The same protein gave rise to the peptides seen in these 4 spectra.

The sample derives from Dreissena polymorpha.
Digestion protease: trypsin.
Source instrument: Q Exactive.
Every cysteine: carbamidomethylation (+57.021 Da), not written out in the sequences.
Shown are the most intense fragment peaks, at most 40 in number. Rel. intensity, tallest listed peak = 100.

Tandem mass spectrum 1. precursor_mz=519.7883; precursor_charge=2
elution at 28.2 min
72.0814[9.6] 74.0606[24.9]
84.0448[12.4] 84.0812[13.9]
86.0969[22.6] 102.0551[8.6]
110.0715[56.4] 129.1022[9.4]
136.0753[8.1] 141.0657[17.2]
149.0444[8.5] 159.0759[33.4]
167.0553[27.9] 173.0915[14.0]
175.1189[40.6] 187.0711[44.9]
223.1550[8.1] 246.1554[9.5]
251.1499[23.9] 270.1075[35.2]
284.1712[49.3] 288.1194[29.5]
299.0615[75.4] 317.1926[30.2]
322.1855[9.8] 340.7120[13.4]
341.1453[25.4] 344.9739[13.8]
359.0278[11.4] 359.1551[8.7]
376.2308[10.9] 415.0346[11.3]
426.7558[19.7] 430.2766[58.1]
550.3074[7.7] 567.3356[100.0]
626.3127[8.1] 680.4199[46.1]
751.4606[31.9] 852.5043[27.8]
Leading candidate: GETALHLAAR (prob. 99%)
Ion assignments:
72.0814[9.6] [?] 74.0606[24.9] [imm. T]
84.0448[12.4] [imm. E-H2O] 84.0812[13.9] [?]
86.0969[22.6] [imm. L/I] 102.0551[8.6] [imm. E]
110.0715[56.4] [imm. H] 129.1022[9.4] [?]
136.0753[8.1] [?] 141.0657[17.2] [?]
149.0444[8.5] [?] 159.0759[33.4] [a2]
167.0553[27.9] [?] 173.0915[14.0] [internal TA]
175.1189[40.6] [y1] 187.0711[44.9] [b2]
223.1550[8.1] [internal LH-CO] 246.1554[9.5] [y2]
251.1499[23.9] [internal LH] 270.1075[35.2] [b3-H2O]
284.1712[49.3] [y5++] 288.1194[29.5] [b3]
299.0615[75.4] [?] 317.1926[30.2] [y3]
322.1855[9.8] [internal ALH] 340.7120[13.4] [y6++]
341.1453[25.4] [b4-H2O] 344.9739[13.8] [?]
359.0278[11.4] [?] 359.1551[8.7] [b4]
376.2308[10.9] [y7++] 415.0346[11.3] [?]
426.7558[19.7] [y8++] 430.2766[58.1] [y4]
550.3074[7.7] [y5-NH3] 567.3356[100.0] [y5]
626.3127[8.1] [?] 680.4199[46.1] [y6]
751.4606[31.9] [y7] 852.5043[27.8] [y8]

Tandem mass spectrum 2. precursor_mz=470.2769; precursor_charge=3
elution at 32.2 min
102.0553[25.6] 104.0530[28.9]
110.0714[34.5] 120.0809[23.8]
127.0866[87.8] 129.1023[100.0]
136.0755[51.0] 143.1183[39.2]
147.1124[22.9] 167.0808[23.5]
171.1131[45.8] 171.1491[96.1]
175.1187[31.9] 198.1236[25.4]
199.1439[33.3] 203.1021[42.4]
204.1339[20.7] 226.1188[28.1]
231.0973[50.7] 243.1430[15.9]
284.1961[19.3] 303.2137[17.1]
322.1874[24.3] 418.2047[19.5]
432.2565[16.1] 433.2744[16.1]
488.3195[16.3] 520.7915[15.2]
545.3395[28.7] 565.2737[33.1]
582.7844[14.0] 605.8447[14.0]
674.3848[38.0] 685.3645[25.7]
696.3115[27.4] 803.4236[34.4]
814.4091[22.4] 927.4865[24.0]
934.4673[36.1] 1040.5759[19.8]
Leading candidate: VVAVLLEHDTKGK (prob. 99%)
Ion assignments:
102.0553[25.6] [imm. E] 104.0530[28.9] [?]
110.0714[34.5] [imm. H] 120.0809[23.8] [?]
127.0866[87.8] [?] 129.1023[100.0] [y1-H2O]
136.0755[51.0] [?] 143.1183[39.2] [?]
147.1124[22.9] [y1] 167.0808[23.5] [?]
171.1131[45.8] [?] 171.1491[96.1] [a2]
175.1187[31.9] [?] 198.1236[25.4] [?]
199.1439[33.3] [b2] 203.1021[42.4] [?]
204.1339[20.7] [y2] 226.1188[28.1] [?]
231.0973[50.7] [?] 243.1430[15.9] [?]
284.1961[19.3] [internal AVL] 303.2137[17.1] [?]
322.1874[24.3] [?] 418.2047[19.5] [?]
432.2565[16.1] [?] 433.2744[16.1] [y4]
488.3195[16.3] [?] 520.7915[15.2] [y9++]
545.3395[28.7] [?] 565.2737[33.1] [?]
582.7844[14.0] [?] 605.8447[14.0] [y11++]
674.3848[38.0] [?] 685.3645[25.7] [y6]
696.3115[27.4] [?] 803.4236[34.4] [?]
814.4091[22.4] [y7] 927.4865[24.0] [y8]
934.4673[36.1] [?] 1040.5759[19.8] [y9]

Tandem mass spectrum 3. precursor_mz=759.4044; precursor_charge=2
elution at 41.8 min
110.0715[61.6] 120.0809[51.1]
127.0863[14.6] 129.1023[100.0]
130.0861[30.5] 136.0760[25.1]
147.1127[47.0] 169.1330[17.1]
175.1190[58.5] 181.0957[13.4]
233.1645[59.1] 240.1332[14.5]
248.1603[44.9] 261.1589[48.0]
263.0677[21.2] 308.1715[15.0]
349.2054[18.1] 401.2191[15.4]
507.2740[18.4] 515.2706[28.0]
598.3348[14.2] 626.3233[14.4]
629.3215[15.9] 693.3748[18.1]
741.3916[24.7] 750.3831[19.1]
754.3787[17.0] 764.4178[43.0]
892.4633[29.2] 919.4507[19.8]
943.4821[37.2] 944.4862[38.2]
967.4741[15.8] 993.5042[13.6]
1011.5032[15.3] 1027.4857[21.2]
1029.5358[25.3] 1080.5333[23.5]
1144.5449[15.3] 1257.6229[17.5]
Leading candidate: FLLDHQASVSATTK (prob. 99%)
Ion assignments:
110.0715[61.6] [imm. H] 120.0809[51.1] [imm. F]
127.0863[14.6] [?] 129.1023[100.0] [y1-H2O]
130.0861[30.5] [y1-NH3] 136.0760[25.1] [?]
147.1127[47.0] [y1] 169.1330[17.1] [?]
175.1190[58.5] [?] 181.0957[13.4] [?]
233.1645[59.1] [a2] 240.1332[14.5] [?]
248.1603[44.9] [y2] 261.1589[48.0] [b2]
263.0677[21.2] [?] 308.1715[15.0] [?]
349.2054[18.1] [y3] 401.2191[15.4] [?]
507.2740[18.4] [y5] 515.2706[28.0] [y10++]
598.3348[14.2] [a5] 626.3233[14.4] [b5]
629.3215[15.9] [y12++] 693.3748[18.1] [y7]
741.3916[24.7] [?] 750.3831[19.1] [parent-H2O++]
754.3787[17.0] [b6] 764.4178[43.0] [y8]
892.4633[29.2] [y9] 919.4507[19.8] [?]
943.4821[37.2] [?] 944.4862[38.2] [?]
967.4741[15.8] [?] 993.5042[13.6] [b9-H2O]
1011.5032[15.3] [y10-H2O] 1027.4857[21.2] [?]
1029.5358[25.3] [y10] 1080.5333[23.5] [b10-H2O]
1144.5449[15.3] [y11] 1257.6229[17.5] [y12]

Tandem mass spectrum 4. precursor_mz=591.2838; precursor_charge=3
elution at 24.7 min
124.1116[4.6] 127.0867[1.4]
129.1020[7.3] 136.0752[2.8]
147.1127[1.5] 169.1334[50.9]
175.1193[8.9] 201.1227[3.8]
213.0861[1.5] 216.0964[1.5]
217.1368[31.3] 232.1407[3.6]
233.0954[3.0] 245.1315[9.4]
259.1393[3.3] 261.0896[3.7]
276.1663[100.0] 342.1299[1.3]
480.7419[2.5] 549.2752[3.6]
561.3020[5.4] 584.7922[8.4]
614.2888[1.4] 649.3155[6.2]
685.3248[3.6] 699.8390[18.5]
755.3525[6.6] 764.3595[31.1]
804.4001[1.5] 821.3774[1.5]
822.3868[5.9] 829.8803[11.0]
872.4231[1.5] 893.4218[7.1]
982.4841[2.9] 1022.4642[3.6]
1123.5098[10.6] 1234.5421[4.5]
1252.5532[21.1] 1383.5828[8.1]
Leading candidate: LMETEAHAGRDVADTR (prob. 99%)
Ion assignments:
124.1116[4.6] [?] 127.0867[1.4] [?]
129.1020[7.3] [?] 136.0752[2.8] [?]
147.1127[1.5] [?] 169.1334[50.9] [?]
175.1193[8.9] [y1] 201.1227[3.8] [?]
213.0861[1.5] [?] 216.0964[1.5] [?]
217.1368[31.3] [a2] 232.1407[3.6] [?]
233.0954[3.0] [internal ME-CO] 245.1315[9.4] [b2]
259.1393[3.3] [y2-NH3] 261.0896[3.7] [internal ME]
276.1663[100.0] [y2] 342.1299[1.3] [?]
480.7419[2.5] [y9++] 549.2752[3.6] [y10++]
561.3020[5.4] [y5] 584.7922[8.4] [y11++]
614.2888[1.4] [?] 649.3155[6.2] [y12++]
685.3248[3.6] [?] 699.8390[18.5] [y13++]
755.3525[6.6] [y14-H2O++] 764.3595[31.1] [y14++]
804.4001[1.5] [?] 821.3774[1.5] [?]
822.3868[5.9] [?] 829.8803[11.0] [y15++]
872.4231[1.5] [y8-NH3] 893.4218[7.1] [?]
982.4841[2.9] [?] 1022.4642[3.6] [?]
1123.5098[10.6] [?] 1234.5421[4.5] [?]
1252.5532[21.1] [?] 1383.5828[8.1] [?]

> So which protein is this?
Ankyrin (DPMN_032706, A0A9D4RKC4).

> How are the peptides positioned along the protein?
VVAVLLEHDTKGK (163-175), GETALHLAAR (442-451), FLLDHQASVSATTK (734-747), LMETEAHAGRDVADTR (1013-1028).

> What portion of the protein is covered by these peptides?
53 out of 1138 residues (5%).